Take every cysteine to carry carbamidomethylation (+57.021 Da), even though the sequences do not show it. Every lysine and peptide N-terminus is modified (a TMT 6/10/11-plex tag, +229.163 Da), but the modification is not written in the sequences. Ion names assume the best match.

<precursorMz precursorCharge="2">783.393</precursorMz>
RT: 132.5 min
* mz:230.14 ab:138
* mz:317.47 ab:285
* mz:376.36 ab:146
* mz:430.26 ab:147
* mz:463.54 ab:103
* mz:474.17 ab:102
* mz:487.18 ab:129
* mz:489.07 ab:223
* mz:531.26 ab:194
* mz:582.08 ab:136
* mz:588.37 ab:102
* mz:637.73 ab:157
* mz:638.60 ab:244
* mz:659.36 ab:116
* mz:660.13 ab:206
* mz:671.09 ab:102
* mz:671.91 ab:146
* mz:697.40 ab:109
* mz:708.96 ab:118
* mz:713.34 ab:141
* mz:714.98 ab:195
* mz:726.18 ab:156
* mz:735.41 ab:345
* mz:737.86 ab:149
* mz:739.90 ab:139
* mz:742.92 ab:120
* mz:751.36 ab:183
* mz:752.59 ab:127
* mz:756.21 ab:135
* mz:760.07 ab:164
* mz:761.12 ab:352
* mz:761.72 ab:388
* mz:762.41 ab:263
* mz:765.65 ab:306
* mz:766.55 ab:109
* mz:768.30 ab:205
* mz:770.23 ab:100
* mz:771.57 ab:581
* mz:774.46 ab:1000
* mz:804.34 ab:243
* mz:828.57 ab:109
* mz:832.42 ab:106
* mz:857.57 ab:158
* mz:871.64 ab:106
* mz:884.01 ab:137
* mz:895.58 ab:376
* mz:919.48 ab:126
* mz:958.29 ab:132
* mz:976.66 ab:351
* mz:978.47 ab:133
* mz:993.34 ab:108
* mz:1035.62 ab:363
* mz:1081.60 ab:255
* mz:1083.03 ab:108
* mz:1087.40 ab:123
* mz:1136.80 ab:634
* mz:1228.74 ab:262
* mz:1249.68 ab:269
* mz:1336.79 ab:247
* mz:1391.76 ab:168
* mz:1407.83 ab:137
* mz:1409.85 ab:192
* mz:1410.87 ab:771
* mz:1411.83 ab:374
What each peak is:
b1 317.47
b2 430.26
b3 531.26
b4 588.37
b5 735.41
precursor-H2O++ 774.46
b6 895.58
y6 978.47
y7 1035.62
b7 1081.60
y8 1136.80
b8 1228.74
y9 1249.68
b9 1391.76
Assignment: SLTGFCWFYR
Assignment confidence: confident
Protein match: Ubiquitinconjugating enzyme subfamily protein (PAPYR_6789, A0ABQ8UK41)
Observed mass: 1564.771 Da

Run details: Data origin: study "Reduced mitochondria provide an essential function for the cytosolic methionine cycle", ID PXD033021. The sample analysed here came from Paratrimastix pyriformis. Digestion was done with trypsin. Acquisition: CID on Orbitrap Fusion. The fragment scans are low resolution (about ±0.5 m/z).